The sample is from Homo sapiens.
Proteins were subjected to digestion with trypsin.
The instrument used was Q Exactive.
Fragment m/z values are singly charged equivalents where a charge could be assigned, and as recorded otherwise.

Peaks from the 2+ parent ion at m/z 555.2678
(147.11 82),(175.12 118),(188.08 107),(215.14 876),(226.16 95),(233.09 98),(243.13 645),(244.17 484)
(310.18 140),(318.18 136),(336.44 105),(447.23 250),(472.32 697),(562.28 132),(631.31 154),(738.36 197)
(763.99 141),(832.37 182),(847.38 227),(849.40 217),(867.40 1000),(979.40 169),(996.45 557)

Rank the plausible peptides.
1. LEEYQHYK, 99%

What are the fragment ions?
147.11 y1 | 215.14 a2 | 243.13 b2 | 310.18 y2 | 447.23 y3 | 738.36 y5 | 849.40 y6-H2O | 867.40 y6 | 996.45 y7

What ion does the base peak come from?
The peak at m/z 867.40 comes from y6, that is, the last 6 residues (EYQHYK), charge 1+.